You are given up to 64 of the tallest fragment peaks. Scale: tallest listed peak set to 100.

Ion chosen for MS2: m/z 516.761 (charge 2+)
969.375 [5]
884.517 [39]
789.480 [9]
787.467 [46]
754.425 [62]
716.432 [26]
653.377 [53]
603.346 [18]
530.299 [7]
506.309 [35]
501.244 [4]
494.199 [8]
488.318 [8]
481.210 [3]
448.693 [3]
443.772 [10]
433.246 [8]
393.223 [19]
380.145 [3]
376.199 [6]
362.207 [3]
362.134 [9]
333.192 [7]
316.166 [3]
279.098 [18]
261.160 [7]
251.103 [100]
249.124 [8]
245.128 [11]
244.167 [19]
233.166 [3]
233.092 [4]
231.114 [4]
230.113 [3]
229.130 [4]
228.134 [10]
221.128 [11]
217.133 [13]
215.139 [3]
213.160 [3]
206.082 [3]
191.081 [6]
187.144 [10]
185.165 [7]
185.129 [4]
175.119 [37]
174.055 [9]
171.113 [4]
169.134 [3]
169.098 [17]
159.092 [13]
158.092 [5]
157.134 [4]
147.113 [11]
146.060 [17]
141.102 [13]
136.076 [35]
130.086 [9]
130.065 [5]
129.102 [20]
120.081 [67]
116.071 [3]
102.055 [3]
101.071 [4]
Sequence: DYTFLFAR, probability 0.99
Formula: C50H69N11O13 | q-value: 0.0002 | Neutral mass: 1031.507 Da
Fragment assignments: 120.081 [imm. F] | 136.076 [imm. Y] | 158.092 [y1-NH3] | 175.119 [y1] | 221.128 [TF-CO internal] | 229.130 [y2-NH3] | 231.114 [TF-H2O internal] | 233.166 [FL-CO internal] | 249.124 [TF internal] | 251.103 [a2] | 261.160 [FL internal] | 279.098 [b2] | 362.134 [b3-H2O] | 362.207 [TFL internal] | 376.199 [y3-NH3] | 380.145 [b3] | 393.223 [y3] | 506.309 [y4] | 653.377 [y5] | 754.425 [y6]

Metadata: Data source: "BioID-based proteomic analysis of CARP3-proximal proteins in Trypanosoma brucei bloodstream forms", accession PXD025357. Sample organism: Trypanosoma brucei. Sample details: material: cells; time: bloodstream form. Proteins were cut into peptides with trypsin. The measurements were made on Q Exactive. Note that fragments of known charge are reported as if singly charged.